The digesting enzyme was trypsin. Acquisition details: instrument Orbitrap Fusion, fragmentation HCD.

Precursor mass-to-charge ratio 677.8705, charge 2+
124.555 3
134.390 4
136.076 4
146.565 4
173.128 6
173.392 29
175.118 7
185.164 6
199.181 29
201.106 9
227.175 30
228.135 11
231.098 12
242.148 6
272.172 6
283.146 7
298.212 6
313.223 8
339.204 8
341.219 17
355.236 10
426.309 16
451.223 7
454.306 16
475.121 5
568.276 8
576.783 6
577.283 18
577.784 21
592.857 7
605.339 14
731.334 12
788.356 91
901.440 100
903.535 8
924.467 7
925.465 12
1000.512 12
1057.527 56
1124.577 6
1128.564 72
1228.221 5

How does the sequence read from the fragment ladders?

From precursor m/z 677.8705 and charge 2+, the neutral mass comes to 1353.726 Da.

Reading from the C-terminal end, the y series starts at water plus a proton (19.018):
y1 175.118: +156.100 = R
y2 272.172: +97.054 = P
y(n) 731.334: +459.162 = an unread stretch
y(n) 788.356: +57.022 = G
y(n) 901.440: +113.084 = L/I
y(n) 1000.512: +99.072 = V
y(n) 1057.527: +57.015 = G
y(n) 1128.564: +71.037 = A
Last y ion to whole peptide (MH+): 226.17 = perhaps L/I + L/I

Reading the b ions from the N-terminus, with a proton (1.007) as the start:
b2 227.175: +226.168 = perhaps L/I + L/I
b3 298.212: +71.037 = A
b4 355.236: +57.024 = G
b5 454.306: +99.070 = V

Partial sequence: [gap 226.168]AGVLG[gap 459.162]PR. Any L could be I.

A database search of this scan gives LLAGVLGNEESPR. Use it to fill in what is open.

LL accounts for the 226.168 gap (calc. 226.168).
NEES accounts for the 459.162 gap (calc. 459.160).
Whole peptide: calculated 1353.725 Da, measured 1353.726.

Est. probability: 99%
Matched peaks:
901.440 → y8
788.356 → y7
1128.564 → y11
1057.527 → y10
227.175 → b2
199.181 → a2
341.219 → LAGV internal
426.309 → a5
454.306 → b5
731.334 → y6
1000.512 → y9
228.135 → AGV internal
355.236 → b4
451.223 → y8^2
175.118 → y1
298.212 → b3
242.148 → LAG internal
272.172 → y2